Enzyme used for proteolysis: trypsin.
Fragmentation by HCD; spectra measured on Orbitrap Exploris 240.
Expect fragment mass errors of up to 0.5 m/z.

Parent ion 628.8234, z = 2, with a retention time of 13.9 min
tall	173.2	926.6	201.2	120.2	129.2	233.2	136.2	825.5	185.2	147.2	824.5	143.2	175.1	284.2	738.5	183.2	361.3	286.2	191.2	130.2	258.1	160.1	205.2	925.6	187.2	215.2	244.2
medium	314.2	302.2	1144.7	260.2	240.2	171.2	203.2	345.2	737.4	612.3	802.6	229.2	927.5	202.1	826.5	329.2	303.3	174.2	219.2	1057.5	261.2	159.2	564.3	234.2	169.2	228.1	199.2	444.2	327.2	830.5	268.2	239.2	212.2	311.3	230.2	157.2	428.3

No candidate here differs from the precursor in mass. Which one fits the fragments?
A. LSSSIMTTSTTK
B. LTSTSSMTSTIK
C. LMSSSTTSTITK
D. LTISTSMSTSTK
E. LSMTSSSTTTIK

Choice E (LSMTSSSTTTIK).

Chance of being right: 0.99
Fragment matches: y1-H2O 129.2; y1 147.2; a2 173.2; b2-H2O 183.2; b2 201.2; y2 260.2; b3-H2O 314.2; y3 361.3; y7 737.4; y8 824.5; y9 925.6